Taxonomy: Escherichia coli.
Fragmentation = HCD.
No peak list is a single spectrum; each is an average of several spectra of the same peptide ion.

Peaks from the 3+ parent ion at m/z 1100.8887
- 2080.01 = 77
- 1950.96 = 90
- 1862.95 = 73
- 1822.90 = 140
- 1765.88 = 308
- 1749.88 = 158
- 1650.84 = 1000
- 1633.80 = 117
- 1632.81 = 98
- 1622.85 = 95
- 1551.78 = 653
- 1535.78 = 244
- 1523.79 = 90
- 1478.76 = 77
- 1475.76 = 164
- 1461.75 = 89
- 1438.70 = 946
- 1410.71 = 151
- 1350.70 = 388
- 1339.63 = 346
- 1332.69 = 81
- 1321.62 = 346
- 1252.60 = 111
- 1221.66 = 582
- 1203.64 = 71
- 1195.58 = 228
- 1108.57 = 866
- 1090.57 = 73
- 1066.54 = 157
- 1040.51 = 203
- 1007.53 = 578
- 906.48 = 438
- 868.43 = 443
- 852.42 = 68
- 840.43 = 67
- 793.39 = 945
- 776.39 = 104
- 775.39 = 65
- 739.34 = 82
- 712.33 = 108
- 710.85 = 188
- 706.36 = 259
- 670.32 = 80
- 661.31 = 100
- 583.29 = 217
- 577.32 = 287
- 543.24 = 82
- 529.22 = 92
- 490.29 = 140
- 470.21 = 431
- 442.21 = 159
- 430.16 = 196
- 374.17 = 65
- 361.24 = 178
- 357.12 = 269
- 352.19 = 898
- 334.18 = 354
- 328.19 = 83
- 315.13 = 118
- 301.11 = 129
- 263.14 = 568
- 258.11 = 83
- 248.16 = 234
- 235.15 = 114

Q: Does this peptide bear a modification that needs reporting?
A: Yes. The peptide carries the following: cyclised carbamidomethylation on C1.

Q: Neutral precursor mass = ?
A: 3299.644 Da, found by subtracting 1.00728 from the m/z and multiplying the difference by 3.

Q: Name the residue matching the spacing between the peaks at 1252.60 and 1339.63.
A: The separation is 87.03, consistent with serine (S) at residue mass 87.03.

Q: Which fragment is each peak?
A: 248.16: y(2); 258.11: internal QE; 301.11: internal DGQ; 315.13: internal GQE; 328.19: internal LVD; 357.12: b(3); 361.24: y(3); 430.16: internal DGQE; 442.21: a(4); 470.21: b(4); 490.29: y(4); 577.32: y(5); 583.29: b(5); 661.31: b(12)-H2O^2; 670.32: b(12)^2; 706.36: y(6); 710.85: b(13)-H2O^2; 775.39: y(7)-H2O; 776.39: b(14)^2; 793.39: y(7); 840.43: a(7); 868.43: b(7); 906.48: y(8); 1007.53: y(9); 1040.51: b(19)^2; 1066.54: b(9); 1090.57: y(10)-H2O; 1108.57: y(10); 1195.58: b(10); 1203.64: y(11)-H2O; 1221.66: y(11); 1252.60: b(11); 1321.62: b(12)-H2O; 1332.69: y(12)-H2O; 1339.63: b(12); 1350.70: y(12); 1410.71: a(13); 1438.70: b(13); 1478.76: y(13); 1523.79: a(14); 1535.78: y(14); 1551.78: b(14); 1650.84: precursor^2; 1749.88: y(16); 1765.88: b(16); 1822.90: b(17); 1862.95: y(17); 1950.96: b(18); 2080.01: b(19)

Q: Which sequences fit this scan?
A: C[+39.9949]VNLLERPTEGSVLVDGQELTTLSESELTK 0.99

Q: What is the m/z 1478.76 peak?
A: It is y(13) at m/z 1478.76: the last 13 residues (QELTTLSESELTK), charge 1+.